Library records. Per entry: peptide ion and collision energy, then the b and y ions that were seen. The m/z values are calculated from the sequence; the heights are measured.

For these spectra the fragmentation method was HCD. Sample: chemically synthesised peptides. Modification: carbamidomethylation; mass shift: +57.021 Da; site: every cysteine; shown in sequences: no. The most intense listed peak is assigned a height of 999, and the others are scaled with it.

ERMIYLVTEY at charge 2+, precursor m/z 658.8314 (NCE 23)
182.081: 230 (y1) / 311.124: 150 (y2)
403.715: 80 (b6(2+)) / 412.171: 350 (y3)
453.249: 160 (b7(2+)) / 503.773: 160 (b8(2+))
511.240: 70 (y4) / 530.276: 80 (b4)
568.294: 70 (b9(2+)) / 624.324: 30 (y5)
693.339: 130 (b5) / 787.387: 30 (y6)
806.423: 340 (b6) / 905.491: 999 (b7)
1006.539: 460 (b8) / 1135.582: 390 (b9)

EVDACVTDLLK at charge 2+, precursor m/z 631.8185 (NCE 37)
147.113: 527 (y1) / 229.118: 333 (b2)
260.197: 527 (y2) / 344.145: 166 (b3)
373.281: 527 (y3) / 415.182: 55 (b4)
424.731: 83 (y7(2+)) / 488.308: 389 (y4)
589.356: 999 (y5) / 688.424: 749 (y6)
775.329: 111 (b7) / 848.455: 555 (y7)
919.492: 250 (y8) / 1034.519: 500 (y9)

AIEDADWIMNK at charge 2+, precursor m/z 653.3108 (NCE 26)
147.113: 130 (y1) / 185.128: 450 (b2)
261.156: 140 (y2) / 314.171: 60 (b3)
392.196: 220 (y3) / 429.198: 60 (b4)
505.280: 110 (y4) / 691.360: 140 (y5)
806.387: 190 (y6) / 877.424: 200 (y7)
914.425: 60 (b8) / 992.451: 430 (y8)
1121.493: 999 (y9)

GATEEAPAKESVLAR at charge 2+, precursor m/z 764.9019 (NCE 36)
129.066: 20 (b2) / 175.119: 70 (y1)
230.114: 100 (b3) / 246.156: 20 (y2)
359.156: 30 (b4) / 359.240: 30 (y3)
401.743: 30 (y7(2+)) / 437.261: 20 (y8(2+))
458.309: 20 (y4) / 485.788: 160 (y9(2+))
488.199: 30 (b5) / 521.306: 100 (y10(2+))
545.341: 120 (y5) / 559.236: 20 (b6)
585.828: 20 (y11(2+)) / 650.349: 20 (y12(2+))
674.383: 130 (y6) / 700.873: 30 (y13(2+))
802.478: 100 (y7) / 873.515: 110 (y8)
970.568: 999 (y9) / 1041.605: 250 (y10)
1170.648: 140 (y11) / 1299.690: 50 (y12)

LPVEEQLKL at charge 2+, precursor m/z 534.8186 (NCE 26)
132.102: 20 (y1) / 211.144: 90 (b2)
260.197: 60 (y2) / 310.213: 30 (b3)
373.281: 20 (y3) / 429.750: 20 (y7(2+))
439.255: 20 (b4) / 469.271: 40 (b8(2+))
478.277: 999 (y8(2+)) / 501.340: 10 (y4)
568.298: 10 (b5) / 630.382: 40 (y5)
696.356: 120 (b6) / 759.425: 140 (y6)
809.440: 130 (b7) / 858.493: 220 (y7)
937.535: 20 (b8) / 955.546: 180 (y8)